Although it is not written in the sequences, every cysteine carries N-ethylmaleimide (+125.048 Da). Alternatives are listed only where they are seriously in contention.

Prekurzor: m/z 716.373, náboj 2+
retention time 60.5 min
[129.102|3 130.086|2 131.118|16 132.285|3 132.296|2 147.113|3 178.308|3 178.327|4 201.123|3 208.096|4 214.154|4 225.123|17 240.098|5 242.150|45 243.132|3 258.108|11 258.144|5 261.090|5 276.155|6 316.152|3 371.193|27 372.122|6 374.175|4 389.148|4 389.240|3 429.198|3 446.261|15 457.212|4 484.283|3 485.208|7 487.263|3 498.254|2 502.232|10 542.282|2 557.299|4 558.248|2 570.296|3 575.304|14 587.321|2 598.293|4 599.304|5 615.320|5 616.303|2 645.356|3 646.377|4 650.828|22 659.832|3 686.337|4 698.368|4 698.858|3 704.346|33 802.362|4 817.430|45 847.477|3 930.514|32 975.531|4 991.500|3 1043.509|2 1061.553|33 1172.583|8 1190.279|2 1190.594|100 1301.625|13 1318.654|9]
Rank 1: IQEMLIEEGIEK - firm
Mods: none
Monoisotopic mass: 1430.7327 Da
Matched intensity: 83%
Backbone bonds with an ion: 11 of 11
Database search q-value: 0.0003
Precursor neutral mass: 1430.731 Da
Order taken from the database: none
Labelled peaks: 129.10 y1-H2O; 130.09 y1-NH3; 147.11 y1; 214.15 a2; 225.12 b2-NH3; 240.10 internal QE-H2O; 242.15 b2; 243.13 internal IE; 258.11 internal QE; 258.14 y2-H2O; 261.09 internal EM; 276.16 y2; 371.19 b3; 374.18 internal EML; 389.15 internal QEM; 389.24 y3; 429.20 internal IEEG; 446.26 y4; 485.21 b4-NH3; 502.23 b4; 557.30 y5-H2O; 575.30 y5; 587.32 a5; 598.29 b5-NH3; 615.32 b5; 650.83 y11-H2O²⁺; 659.83 y11²⁺; 686.34 y6-H2O; 704.35 y6; 817.43 y7; 930.51 y8; 1043.51 b9; 1061.55 y9; 1172.58 y10-H2O; 1190.59 y10; 1301.63 y11-NH3; 1318.65 y11

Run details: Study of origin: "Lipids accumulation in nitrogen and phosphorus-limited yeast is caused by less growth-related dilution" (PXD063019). Organisms in this study: Yarrowia lipolytica and Rhodotorula toruloides. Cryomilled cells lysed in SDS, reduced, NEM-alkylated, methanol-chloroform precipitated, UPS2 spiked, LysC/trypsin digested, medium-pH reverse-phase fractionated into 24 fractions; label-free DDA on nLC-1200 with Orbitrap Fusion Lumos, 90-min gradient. Sample details: strain: IFO0880; material: cells; method: label-free data-dependent acquisition, Orbitrap Fusion Lumos. Digestion enzyme: trypsin. Precursors were fragmented using HCD.